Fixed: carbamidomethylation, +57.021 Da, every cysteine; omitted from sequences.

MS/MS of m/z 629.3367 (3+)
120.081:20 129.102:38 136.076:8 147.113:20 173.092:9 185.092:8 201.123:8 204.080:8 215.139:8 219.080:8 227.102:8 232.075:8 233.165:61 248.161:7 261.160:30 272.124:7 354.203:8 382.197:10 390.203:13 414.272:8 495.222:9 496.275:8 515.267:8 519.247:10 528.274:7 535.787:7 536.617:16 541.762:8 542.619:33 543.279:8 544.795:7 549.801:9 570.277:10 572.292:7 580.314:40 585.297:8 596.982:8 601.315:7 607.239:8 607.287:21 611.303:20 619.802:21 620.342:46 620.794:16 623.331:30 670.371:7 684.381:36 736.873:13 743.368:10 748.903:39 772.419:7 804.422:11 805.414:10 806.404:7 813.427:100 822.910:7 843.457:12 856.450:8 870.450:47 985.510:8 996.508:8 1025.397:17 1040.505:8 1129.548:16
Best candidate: FLEEKGICNRPQPGLK
Confidence: very likely, 90%
Calculated monoisotopic mass: 1884.9880 Da; Error: +0.1 ppm; Bond coverage: 7 of 15; Neutral mass: 1884.988 Da; Residues whose order the peaks leave open: G6-Q12, P13-L15
Peak identities:
- 120.081: Imm-F
- 129.102: y1-H2O
- 147.113: y1
- 233.165: a2
- 261.160: b2
- 390.203: b3
- 414.272: y4
- 519.247: b4
- 542.619: y14^3
- 580.314: y15^3
- 620.342: y11^2
- 623.331: precursor-H2O^3
- 684.381: y12^2
- 736.873: b12^2
- 748.903: y13^2
- 804.422: y14-H2O^2
- 813.427: y14^2
- 870.450: b15^2

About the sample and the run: The sample: run type: standard. Fragment ions were generated by HCD. Material: synthetic peptides.